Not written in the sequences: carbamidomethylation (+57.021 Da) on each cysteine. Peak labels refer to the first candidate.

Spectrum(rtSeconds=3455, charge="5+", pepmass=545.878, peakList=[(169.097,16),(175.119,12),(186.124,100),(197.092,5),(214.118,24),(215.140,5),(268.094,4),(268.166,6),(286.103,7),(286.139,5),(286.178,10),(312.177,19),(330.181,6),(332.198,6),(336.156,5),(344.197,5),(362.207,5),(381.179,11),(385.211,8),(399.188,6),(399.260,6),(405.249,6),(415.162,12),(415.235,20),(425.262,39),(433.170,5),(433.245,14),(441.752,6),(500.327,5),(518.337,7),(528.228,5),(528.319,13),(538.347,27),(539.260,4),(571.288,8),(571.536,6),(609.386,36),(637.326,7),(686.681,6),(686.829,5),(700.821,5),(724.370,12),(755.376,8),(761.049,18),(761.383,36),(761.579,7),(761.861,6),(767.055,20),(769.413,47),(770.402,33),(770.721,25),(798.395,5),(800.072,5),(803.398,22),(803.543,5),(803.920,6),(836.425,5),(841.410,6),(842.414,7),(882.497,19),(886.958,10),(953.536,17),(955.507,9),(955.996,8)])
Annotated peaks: 175.12 y1; 186.12 a2; 197.09 b2-NH3; 214.12 b2; 286.14 internal DGL; 312.18 y2; 385.21 y6++; 425.26 y3; 433.25 y7-NH3++; 441.75 y7++; 538.35 y4; 609.39 y5; 637.33 y16+++; 724.37 y18+++; 767.06 y19+++; 769.41 y6; 798.40 b7-H2O; 800.07 y20+++; 836.43 y14++; 882.50 y7; 886.96 y15++; 953.54 y8
Candidate peptides:
1. NVNVQNFHTSW[+31.9898]KDGLALCALIHR - more likely than not, 80%
2. none of these - less likely, 20%
Observed mass: 2724.354 Da

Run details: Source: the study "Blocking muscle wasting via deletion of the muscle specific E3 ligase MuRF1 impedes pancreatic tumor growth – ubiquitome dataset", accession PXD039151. Sample species: Mus musculus. Recorded for this sample: material: tibialis anterior muscle (pooled); extract: diGly (K-ε-GG) ubiquitin remnant peptide enrichment. Digestion of the proteins employed trypsin. Fragmentation by HCD; spectra measured on Orbitrap Fusion Lumos.